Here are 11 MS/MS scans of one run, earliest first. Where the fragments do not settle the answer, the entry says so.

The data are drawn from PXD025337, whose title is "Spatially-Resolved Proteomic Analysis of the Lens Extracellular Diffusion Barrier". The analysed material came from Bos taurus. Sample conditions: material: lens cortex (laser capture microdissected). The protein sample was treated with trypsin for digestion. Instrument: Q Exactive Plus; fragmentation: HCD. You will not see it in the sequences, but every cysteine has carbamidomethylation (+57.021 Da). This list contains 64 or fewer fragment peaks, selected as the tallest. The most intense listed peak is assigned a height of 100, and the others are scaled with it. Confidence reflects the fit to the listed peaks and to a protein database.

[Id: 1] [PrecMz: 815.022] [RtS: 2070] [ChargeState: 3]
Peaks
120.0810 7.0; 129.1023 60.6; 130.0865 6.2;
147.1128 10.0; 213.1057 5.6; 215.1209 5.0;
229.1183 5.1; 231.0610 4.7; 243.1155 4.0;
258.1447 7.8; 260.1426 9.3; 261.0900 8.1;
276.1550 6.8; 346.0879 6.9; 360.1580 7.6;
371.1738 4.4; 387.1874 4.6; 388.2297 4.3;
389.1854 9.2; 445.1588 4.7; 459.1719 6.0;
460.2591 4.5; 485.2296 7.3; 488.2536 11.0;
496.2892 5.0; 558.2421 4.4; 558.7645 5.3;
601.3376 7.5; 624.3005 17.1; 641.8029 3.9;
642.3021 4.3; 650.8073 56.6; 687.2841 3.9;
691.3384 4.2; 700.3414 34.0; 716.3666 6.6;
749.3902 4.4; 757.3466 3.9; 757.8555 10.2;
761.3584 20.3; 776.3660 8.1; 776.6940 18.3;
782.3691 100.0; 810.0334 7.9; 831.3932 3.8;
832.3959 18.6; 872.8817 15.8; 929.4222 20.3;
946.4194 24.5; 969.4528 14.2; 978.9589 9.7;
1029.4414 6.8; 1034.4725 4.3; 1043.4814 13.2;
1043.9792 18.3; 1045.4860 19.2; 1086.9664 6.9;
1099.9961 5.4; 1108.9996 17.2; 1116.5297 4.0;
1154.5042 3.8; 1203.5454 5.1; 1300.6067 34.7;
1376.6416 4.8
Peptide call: KMEVIDDDVP[+15.9949]S[+79.9663]FHAHGYQEK at M+2
How sure: 99%
Peak labels: 120.0810 imm(F), 129.1023 y1-H2O, 130.0865 y1-NH3, 147.1128 y1, 243.1155 b2-NH3, 258.1447 y2-H2O, 260.1426 b2, 276.1550 y2, 346.0879 DDD internal, 360.1580 MEV internal, 371.1738 b3-H2O, 387.1874 y3-NH3, 389.1854 b3, 445.1588 DDDV internal, 459.1719 IDDD internal, 460.2591 a4, 485.2296 y8²⁺, 488.2536 b4, 558.7645 y9²⁺, 601.3376 b5, 624.3005 y5, 716.3666 b6, 761.3584 y6, 831.3932 b7, 832.3959 y7, 946.4194 b8, 969.4528 y8, 1034.4725 b18-H3PO4²⁺, 1045.4860 b9, 1116.5297 y9

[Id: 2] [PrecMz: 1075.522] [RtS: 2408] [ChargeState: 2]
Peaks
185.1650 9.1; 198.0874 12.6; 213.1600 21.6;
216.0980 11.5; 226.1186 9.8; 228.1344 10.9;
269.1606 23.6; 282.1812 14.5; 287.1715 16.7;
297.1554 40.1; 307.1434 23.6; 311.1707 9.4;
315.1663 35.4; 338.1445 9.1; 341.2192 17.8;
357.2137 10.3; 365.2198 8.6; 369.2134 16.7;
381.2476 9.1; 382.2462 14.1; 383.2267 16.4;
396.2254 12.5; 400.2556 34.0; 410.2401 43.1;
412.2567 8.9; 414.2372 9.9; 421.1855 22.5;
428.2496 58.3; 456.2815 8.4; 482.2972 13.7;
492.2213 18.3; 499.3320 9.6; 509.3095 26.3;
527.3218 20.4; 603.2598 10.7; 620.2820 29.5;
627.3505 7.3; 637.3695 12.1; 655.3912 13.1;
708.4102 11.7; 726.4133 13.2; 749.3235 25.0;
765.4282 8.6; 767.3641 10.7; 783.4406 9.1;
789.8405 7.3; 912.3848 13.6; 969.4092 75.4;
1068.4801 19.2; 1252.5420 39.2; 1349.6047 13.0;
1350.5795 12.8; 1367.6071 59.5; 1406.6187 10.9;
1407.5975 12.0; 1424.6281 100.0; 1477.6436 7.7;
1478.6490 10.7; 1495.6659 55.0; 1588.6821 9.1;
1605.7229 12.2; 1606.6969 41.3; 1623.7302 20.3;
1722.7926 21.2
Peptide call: AGSVLVQAGPW[+15.9949]VGYEQANCK
How sure: 55%
Also possible: AGSVLVQAGP[+15.9949]WVGYEQANCK 20%
Positional isomers that this scan does not fully resolve.
Peak labels (best match): 185.1650 VL-CO internal, 198.0874 b3-H2O, 213.1600 VL internal, 216.0980 b3, 226.1186 AGP internal, 228.1344 VQ internal, 287.1715 a4, 297.1554 b4-H2O, 307.1434 y2, 315.1663 b4, 341.2192 LVQ internal, 357.2137 GSVL internal, 400.2556 a5, 410.2401 b5-H2O, 412.2567 LVQA internal, 421.1855 y3, 428.2496 b5, 492.2213 y4, 509.3095 b6-H2O, 527.3218 b6, 603.2598 y5-NH3, 620.2820 y5, 637.3695 b7-H2O, 708.4102 b8-H2O, 726.4133 b8, 749.3235 y6, 765.4282 b9-H2O, 783.4406 b9, 912.3848 y7, 969.4092 y8, 1068.4801 y9, 1252.5420 y10-H2O, 1349.6047 y11-H2O, 1350.5795 y11-NH3, 1367.6071 y11, 1406.6187 y12-H2O, 1407.5975 y12-NH3, 1424.6281 y12, 1477.6436 y13-H2O, 1478.6490 y13-NH3, 1495.6659 y13, 1605.7229 y14-H2O, 1606.6969 y14-NH3, 1623.7302 y14, 1722.7926 y15

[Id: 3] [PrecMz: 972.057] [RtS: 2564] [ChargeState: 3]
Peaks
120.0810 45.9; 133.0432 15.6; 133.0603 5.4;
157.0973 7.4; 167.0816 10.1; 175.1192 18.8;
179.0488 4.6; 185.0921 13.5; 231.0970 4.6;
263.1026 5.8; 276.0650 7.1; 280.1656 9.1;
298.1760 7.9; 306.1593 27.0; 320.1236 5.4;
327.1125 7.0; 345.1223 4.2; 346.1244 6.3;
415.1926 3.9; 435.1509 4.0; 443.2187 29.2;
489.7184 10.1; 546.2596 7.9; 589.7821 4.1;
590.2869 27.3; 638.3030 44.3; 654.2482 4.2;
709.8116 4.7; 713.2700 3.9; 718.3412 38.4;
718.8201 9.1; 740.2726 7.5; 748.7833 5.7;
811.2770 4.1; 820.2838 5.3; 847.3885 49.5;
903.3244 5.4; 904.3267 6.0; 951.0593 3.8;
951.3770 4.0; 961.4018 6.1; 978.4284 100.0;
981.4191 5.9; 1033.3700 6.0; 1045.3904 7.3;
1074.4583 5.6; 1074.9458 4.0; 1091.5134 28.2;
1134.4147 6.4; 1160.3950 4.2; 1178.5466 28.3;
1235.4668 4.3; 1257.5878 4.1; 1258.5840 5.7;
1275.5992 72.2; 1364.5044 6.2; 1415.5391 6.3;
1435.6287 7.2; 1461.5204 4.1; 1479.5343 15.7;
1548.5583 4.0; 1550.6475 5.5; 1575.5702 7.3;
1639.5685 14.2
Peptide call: GDFN[+0.9840]GQM[+15.9949]HETTEDCPSIMEQFHMR
How sure: 98%
Peak labels: 120.0810 imm(F), 133.0432 imm(C(cam)), 157.0973 PS-CO internal, 167.0816 PS-H2O internal, 175.1192 y1, 185.0921 PS internal, 231.0970 ET internal, 263.1026 DF internal, 276.0650 DC internal, 280.1656 PSI-H2O internal, 298.1760 PSI internal, 306.1593 y2, 320.1236 b3, 327.1125 CPS-H2O internal, 345.1223 CPS internal, 346.1244 TED internal, 415.1926 y6-H2O²⁺, 435.1509 b4, 443.2187 y3, 489.7184 y7²⁺, 546.2596 y8²⁺, 589.7821 y9²⁺, 590.2869 y4, 638.3030 y10²⁺, 709.8116 y11-NH3²⁺, 718.3412 y5, 740.2726 b13²⁺, 811.2770 b14-H2O²⁺, 820.2838 b14²⁺, 847.3885 y6, 903.3244 b16-H2O²⁺, 904.3267 b8, 961.4018 y7-NH3, 978.4284 y7, 1033.3700 b9, 1074.4583 y17²⁺, 1091.5134 y8, 1134.4147 b10, 1178.5466 y9, 1235.4668 b11, 1257.5878 y10-H2O, 1258.5840 y10-H2O iso1, 1275.5992 y10, 1364.5044 b12, 1415.5391 b13-CH4SO, 1435.6287 y11, 1461.5204 b13-H2O, 1479.5343 b13, 1550.6475 y12, 1575.5702 b14-CH4SO, 1639.5685 b14

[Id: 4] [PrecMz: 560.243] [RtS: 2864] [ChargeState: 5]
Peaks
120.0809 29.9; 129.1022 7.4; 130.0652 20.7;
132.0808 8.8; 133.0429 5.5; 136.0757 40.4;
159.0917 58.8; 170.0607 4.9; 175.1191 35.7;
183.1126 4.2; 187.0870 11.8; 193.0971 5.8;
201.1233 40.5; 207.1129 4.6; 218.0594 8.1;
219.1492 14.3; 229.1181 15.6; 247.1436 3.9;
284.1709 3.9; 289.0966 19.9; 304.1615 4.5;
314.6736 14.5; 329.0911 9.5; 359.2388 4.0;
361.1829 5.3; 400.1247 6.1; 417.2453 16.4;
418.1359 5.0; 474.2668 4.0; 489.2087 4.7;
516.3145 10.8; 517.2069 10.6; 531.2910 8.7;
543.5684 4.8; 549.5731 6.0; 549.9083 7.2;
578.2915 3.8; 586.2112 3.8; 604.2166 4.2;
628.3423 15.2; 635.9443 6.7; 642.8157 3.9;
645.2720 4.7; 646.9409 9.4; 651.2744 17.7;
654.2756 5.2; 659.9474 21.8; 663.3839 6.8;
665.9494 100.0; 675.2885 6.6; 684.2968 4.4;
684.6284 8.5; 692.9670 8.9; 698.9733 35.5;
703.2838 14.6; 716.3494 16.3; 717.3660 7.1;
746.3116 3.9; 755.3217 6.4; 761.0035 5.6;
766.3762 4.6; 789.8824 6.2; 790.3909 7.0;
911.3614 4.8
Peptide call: not identified

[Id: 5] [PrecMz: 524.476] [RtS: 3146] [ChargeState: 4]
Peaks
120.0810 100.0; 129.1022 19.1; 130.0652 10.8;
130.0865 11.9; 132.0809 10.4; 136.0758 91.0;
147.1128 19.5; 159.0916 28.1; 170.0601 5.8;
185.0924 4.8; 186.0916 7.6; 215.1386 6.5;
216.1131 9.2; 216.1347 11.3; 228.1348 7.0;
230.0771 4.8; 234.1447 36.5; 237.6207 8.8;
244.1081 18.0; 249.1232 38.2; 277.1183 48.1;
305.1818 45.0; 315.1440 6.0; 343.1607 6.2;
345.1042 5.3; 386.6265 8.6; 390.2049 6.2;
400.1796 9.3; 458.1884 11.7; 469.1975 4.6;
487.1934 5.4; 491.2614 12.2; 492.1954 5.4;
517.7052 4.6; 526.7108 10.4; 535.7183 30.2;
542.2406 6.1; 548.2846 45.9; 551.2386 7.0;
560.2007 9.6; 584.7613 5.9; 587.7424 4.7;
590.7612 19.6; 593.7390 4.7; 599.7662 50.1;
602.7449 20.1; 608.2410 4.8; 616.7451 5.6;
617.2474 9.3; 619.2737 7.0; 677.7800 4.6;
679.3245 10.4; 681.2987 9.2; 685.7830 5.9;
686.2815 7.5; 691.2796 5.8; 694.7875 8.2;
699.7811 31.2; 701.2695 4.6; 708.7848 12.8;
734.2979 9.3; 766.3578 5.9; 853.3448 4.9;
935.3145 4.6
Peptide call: none found

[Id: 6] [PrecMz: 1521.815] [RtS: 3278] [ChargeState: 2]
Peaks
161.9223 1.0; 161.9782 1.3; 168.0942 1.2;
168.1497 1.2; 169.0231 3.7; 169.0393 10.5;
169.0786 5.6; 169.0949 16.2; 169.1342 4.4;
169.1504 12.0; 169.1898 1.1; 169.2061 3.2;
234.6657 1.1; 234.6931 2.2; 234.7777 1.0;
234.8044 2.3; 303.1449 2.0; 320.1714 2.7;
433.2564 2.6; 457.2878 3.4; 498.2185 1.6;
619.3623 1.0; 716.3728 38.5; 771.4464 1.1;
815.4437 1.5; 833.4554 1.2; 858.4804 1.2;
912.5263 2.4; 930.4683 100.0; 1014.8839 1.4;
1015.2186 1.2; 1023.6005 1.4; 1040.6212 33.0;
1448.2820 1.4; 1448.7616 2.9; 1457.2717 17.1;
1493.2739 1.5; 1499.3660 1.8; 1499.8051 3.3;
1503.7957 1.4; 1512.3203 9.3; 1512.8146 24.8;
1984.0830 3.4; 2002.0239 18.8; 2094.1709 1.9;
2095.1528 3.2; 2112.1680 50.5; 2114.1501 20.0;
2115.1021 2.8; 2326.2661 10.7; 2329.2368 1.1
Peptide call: YRIPADVDPLAITSSLSSDGVLTVNGPRK at M+1
How sure: 90%
Peak labels: 303.1449 b2-NH3, 320.1714 b2, 433.2564 b3, 457.2878 y4, 498.2185 PADVD internal, 716.3728 b6, 771.4464 y7, 815.4437 b7, 930.4683 b8, 1023.6005 y10-NH3, 1040.6212 y10, 1448.2820 b28²⁺, 1512.3203 precursor-H2O²⁺, 1512.8146 b14, 2002.0239 b19, 2094.1709 y21-H2O, 2095.1528 y21-NH3, 2112.1680 y21, 2326.2661 y23

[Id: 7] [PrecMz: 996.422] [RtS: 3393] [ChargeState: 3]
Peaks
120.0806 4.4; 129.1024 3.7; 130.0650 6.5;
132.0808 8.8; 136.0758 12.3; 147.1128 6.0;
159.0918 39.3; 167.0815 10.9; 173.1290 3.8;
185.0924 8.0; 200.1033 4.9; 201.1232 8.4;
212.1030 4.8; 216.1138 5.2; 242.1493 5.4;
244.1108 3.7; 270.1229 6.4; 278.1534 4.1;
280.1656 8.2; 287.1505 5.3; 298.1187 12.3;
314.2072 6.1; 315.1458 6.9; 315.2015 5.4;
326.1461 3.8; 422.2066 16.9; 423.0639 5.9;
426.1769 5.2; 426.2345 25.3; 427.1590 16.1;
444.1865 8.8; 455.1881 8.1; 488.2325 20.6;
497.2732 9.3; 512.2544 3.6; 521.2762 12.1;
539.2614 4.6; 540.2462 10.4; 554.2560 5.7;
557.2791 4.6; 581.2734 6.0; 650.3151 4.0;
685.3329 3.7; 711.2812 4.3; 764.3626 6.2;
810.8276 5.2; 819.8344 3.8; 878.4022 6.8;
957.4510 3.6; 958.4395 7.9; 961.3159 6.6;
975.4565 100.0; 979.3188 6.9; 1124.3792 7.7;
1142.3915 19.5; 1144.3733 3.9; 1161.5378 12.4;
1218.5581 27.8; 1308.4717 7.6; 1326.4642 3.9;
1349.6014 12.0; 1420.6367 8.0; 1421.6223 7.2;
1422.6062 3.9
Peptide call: unknown

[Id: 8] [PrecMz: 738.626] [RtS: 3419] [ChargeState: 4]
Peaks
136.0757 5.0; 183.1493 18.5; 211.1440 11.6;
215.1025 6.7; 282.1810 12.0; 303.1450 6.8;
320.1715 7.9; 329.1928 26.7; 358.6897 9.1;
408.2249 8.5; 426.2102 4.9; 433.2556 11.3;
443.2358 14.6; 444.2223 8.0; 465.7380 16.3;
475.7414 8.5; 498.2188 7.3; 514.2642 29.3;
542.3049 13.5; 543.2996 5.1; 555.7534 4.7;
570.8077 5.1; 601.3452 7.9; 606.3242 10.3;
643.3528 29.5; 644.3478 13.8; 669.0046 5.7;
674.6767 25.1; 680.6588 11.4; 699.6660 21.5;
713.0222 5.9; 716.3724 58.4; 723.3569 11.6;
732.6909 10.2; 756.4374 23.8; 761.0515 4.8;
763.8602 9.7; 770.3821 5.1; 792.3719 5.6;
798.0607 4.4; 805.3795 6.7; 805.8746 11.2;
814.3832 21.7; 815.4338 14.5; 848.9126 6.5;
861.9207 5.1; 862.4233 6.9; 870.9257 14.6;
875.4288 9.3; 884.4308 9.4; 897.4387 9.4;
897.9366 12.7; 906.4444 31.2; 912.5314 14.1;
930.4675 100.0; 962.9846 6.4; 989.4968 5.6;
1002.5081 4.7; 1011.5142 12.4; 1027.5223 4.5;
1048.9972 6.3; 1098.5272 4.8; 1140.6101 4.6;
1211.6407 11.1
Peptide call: YRIPADVDPLAITSSLSSDGVLTVNGPR with a calcium ion in place of two protons (+37.947 Da); the site is not settled
How sure: 90%
Peak labels: 136.0757 imm(Y), 183.1493 IP-CO internal, 211.1440 IP internal, 215.1025 DV internal, 282.1810 IPA internal, 303.1450 b2-NH3, 320.1715 b2, 329.1928 y3, 358.6897 b6²⁺, 408.2249 b7²⁺, 426.2102 y4-NH3, 433.2556 b3, 443.2358 y4, 465.7380 b8²⁺, 498.2188 PADVD internal, 514.2642 b9²⁺, 542.3049 y5, 570.8077 b10²⁺, 601.3452 b5, 606.3242 b11²⁺, 643.3528 y6, 716.3724 b6, 756.4374 y7, 763.8602 y15²⁺, 805.3795 y16-H2O²⁺, 805.8746 y16-NH3²⁺, 814.3832 y16²⁺, 815.4338 b7, 861.9207 y17-H2O²⁺, 862.4233 y17-H2O²⁺ iso1, 870.9257 y17²⁺, 897.4387 y18-H2O²⁺, 897.9366 y18-NH3²⁺, 906.4444 y18²⁺, 912.5314 y9, 930.4675 b8, 962.9846 y19²⁺, 1002.5081 y20-H2O²⁺, 1011.5142 y20²⁺, 1027.5223 b9, 1048.9972 b20²⁺, 1098.5272 b21²⁺, 1140.6101 b10, 1211.6407 b11

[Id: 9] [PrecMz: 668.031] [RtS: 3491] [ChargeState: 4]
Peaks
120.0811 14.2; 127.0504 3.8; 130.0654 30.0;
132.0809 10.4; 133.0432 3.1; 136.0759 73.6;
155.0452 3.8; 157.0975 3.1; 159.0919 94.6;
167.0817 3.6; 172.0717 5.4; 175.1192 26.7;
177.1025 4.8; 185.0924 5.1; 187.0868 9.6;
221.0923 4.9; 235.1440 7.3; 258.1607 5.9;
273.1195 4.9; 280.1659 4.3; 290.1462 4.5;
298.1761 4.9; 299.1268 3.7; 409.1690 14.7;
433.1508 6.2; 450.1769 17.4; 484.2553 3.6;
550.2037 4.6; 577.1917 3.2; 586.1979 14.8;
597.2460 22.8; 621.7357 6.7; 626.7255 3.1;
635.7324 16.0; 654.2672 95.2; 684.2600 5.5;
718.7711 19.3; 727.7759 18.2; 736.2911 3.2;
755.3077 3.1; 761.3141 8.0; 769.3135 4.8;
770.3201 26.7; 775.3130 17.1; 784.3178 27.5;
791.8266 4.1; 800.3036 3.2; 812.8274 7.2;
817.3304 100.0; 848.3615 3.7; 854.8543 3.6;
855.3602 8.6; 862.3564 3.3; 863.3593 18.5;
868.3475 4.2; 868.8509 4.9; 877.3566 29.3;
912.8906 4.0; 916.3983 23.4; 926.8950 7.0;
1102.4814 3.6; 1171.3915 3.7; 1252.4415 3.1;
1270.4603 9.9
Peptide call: GNTMEIQEDDVPSLWVYGFCDR and a calcium ion in place of two protons (+37.947 Da), position not fixed by the fragments
How sure: 90%
Peak labels: 120.0811 imm(F), 133.0432 imm(C(cam)), 136.0759 imm(Y), 155.0452 b2-NH3, 157.0975 PS-CO internal, 159.0919 imm(W), 167.0817 PS-H2O internal, 172.0717 b2, 175.1192 y1, 185.0924 PS internal, 221.0923 YG internal, 273.1195 b3, 280.1659 PSL-H2O internal, 290.1462 y2, 298.1761 PSL internal, 299.1268 y4²⁺, 409.1690 y6²⁺, 433.1508 y3-NH3, 450.1769 y3, 484.2553 PSLW internal, 597.2460 y4, 654.2672 y5, 800.3036 y6-NH3, 817.3304 y6, 916.3983 y7, 1102.4814 y8, 1171.3915 b10, 1252.4415 b11-H2O, 1270.4603 b11

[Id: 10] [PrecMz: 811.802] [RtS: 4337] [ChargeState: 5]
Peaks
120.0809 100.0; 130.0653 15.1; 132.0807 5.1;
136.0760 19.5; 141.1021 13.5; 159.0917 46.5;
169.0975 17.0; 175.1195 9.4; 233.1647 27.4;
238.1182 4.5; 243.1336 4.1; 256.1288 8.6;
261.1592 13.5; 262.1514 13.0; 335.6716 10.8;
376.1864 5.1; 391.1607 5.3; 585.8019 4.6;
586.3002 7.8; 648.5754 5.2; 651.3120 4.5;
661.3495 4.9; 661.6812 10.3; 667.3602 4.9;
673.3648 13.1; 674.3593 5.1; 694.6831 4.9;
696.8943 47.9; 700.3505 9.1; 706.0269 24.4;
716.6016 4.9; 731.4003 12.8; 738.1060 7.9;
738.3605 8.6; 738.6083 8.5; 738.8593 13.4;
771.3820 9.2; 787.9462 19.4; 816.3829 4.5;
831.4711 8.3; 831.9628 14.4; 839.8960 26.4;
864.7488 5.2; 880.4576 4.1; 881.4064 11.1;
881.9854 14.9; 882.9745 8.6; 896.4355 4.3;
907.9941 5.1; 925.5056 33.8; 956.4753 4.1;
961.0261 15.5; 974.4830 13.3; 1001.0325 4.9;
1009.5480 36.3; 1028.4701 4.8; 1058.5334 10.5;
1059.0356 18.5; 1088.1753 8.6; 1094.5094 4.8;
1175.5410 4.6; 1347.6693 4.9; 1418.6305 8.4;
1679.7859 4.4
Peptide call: LFDQFFGEHLLESDLFPASTSLS[+79.9663]PFYLRPPSFLR at M+1
How sure: 90%
Peak labels: 120.0809 imm(F), 136.0760 imm(Y), 141.1021 PA-CO internal, 169.0975 PA internal, 175.1195 y1, 233.1647 a2, 238.1182 PAS-H2O internal, 243.1336 LE internal, 256.1288 PAS internal, 261.1592 b2, 376.1864 b3, 391.1607 FDQ internal, 651.3120 b5, 696.8943 y11²⁺, 706.0269 y18³⁺, 731.4003 y12-H3PO4²⁺, 738.8593 b12²⁺, 771.3820 y12-H2O²⁺, 787.9462 y13-H3PO4²⁺, 831.4711 y14-H3PO4²⁺, 839.8960 b14²⁺, 880.4576 y14²⁺, 881.9854 y15-H3PO4²⁺, 896.4355 b15²⁺, 925.5056 y16-H3PO4²⁺, 961.0261 y17-H3PO4²⁺, 974.4830 y16²⁺, 1009.5480 y18-H3PO4²⁺, 1058.5334 y18²⁺, 1059.0356 y18²⁺ iso1, 1347.6693 b11

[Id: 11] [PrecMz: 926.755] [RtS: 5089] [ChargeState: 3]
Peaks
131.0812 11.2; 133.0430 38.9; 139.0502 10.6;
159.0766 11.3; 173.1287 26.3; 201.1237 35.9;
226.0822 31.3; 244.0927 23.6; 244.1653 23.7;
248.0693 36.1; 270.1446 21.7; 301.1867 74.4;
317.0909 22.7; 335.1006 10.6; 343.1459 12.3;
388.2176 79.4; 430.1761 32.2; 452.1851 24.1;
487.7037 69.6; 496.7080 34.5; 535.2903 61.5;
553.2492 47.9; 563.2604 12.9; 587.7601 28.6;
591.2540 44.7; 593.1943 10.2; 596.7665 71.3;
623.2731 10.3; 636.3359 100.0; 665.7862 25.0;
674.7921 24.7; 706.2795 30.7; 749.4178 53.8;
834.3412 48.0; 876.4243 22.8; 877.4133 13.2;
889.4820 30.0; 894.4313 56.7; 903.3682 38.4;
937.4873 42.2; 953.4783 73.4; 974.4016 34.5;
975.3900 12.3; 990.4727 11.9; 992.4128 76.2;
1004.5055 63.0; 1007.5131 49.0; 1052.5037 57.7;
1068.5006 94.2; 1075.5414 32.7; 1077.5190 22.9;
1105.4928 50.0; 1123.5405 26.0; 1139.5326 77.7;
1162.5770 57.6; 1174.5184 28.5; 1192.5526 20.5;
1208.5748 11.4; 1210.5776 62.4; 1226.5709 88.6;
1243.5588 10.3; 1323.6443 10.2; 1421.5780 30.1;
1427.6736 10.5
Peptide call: LPS[+79.9663]NVDQSALSCSLSADGM[+15.9949]LTFSGPK
How sure: 80%
Peak labels: 131.0812 SA-CO internal, 133.0430 imm(C(cam)), 159.0766 SA internal, 173.1287 LS-CO internal, 201.1237 LS internal, 244.0927 DQ internal, 244.1653 y2, 248.0693 SC internal, 301.1867 y3, 317.0909 SCS-H2O internal, 335.1006 SCS internal, 388.2176 y4, 535.2903 y5, 563.2604 a5, 591.2540 b5, 593.1943 PS[+79.9663]NVD internal, 636.3359 y6, 706.2795 b6, 749.4178 y7, 834.3412 b7, 889.4820 y9-CH4SO, 894.4313 b9-H3PO4, 903.3682 b8-H2O, 953.4783 y9, 974.4016 b9-H2O, 975.3900 b9-NH3, 992.4128 b9, 1004.5055 y10-CH4SO, 1007.5131 b10-H3PO4, 1068.5006 y10, 1075.5414 y11-CH4SO, 1105.4928 b10, 1139.5326 y11, 1162.5770 y12-CH4SO, 1174.5184 b11-H2O, 1226.5709 y12, 1421.5780 b13-H2O